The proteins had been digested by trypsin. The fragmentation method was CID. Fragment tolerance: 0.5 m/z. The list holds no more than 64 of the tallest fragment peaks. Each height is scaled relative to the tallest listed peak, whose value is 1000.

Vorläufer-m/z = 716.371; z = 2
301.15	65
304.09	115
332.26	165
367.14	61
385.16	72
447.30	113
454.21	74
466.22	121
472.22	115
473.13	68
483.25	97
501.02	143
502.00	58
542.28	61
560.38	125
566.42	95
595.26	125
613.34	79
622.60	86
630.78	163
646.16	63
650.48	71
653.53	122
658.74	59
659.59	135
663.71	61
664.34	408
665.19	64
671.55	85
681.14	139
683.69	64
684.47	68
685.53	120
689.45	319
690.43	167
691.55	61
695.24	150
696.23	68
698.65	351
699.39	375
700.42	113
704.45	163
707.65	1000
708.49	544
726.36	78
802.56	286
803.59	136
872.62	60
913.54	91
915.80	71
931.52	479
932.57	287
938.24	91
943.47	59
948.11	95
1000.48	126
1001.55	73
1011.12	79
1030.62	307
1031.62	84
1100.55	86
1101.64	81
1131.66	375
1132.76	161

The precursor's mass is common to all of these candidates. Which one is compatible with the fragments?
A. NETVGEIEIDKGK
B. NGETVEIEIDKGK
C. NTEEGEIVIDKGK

Select B (NGETVEIEIDKGK). The b and y ions that match come to 12 for A, 16 for B and 6 for C.

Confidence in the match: 99%
Fragment annotation: 301.15 (b3) | 332.26 (y3) | 385.16 (b4-NH3) | 447.30 (y4) | 466.22 (y8²⁺) | 483.25 (b5-H2O) | 542.28 (y5-H2O) | 560.38 (y5) | 566.42 (y10²⁺) | 613.34 (b6-NH3) | 630.78 (y11²⁺) | 659.59 (y12²⁺) | 689.45 (y6) | 690.43 (y6 13C) | 707.65 (prec-H2O²⁺) | 726.36 (b7-NH3) | 802.56 (y7) | 803.59 (y7 13C) | 913.54 (y8-H2O) | 931.52 (y8) | 932.57 (y8 13C) | 1030.62 (y9) | 1031.62 (y9 13C) | 1100.55 (b10) | 1131.66 (y10) | 1132.76 (y10 13C)